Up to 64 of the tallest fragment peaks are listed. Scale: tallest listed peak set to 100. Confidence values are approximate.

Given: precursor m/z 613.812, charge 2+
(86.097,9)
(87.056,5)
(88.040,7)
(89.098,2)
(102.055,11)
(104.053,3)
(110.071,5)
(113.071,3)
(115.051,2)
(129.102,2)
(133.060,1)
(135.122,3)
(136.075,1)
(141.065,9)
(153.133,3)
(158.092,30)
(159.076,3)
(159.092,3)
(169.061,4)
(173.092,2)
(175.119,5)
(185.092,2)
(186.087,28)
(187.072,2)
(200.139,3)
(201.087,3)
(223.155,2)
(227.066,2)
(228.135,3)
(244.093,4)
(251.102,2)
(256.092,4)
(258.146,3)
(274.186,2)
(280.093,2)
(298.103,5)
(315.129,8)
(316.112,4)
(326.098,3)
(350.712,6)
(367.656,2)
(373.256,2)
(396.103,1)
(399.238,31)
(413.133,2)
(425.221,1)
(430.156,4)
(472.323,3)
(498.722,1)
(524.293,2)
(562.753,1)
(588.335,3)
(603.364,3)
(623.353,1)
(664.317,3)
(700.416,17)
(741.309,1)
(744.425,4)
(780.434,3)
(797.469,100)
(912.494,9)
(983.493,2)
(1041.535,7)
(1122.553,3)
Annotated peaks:
- 87.056: a1
- 88.040: immonium D
- 102.055: immonium E
- 104.053: immonium M
- 158.092: a2
- 169.061: b2-NH3
- 173.092: int. AE-CO
- 175.119: y1
- 186.087: b2
- 201.087: int. AE
- 274.186: y2
- 298.103: b3-NH3
- 315.129: b3
- 316.112: int. AED
- 350.712: y6++
- 373.256: y3
- 399.238: y7++
- 413.133: b4-NH3
- 425.221: int. PPMV
- 430.156: b4
- 472.323: y4
- 603.364: y5
- 623.353: int. PPMVVV
- 700.416: y6
- 797.469: y7
- 912.494: y8
- 1041.535: y9
Best match: NAEDPPMVVVR
Certainty: very strong, 99%
Competing matches: none close
PTMs: none | Calculated mass: 1225.6125 Da | Matched intensity: 75% | Species: Homo sapiens | Order not fixed by the main ion series: N1-A2

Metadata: Origin (species): Homo sapiens. Sample conditions: strain: HCA2-hTert; material: primary fibroblasts; genotype: ATG7 knockout; treatment: heavy SILAC labeling (13C6 Arg, 13C6 Lys); time: 6 days of labeling; medium: SILAC MEM with 15% dialyzed FBS; setting: confluent quiescent culture. Fragmentation method: HCD.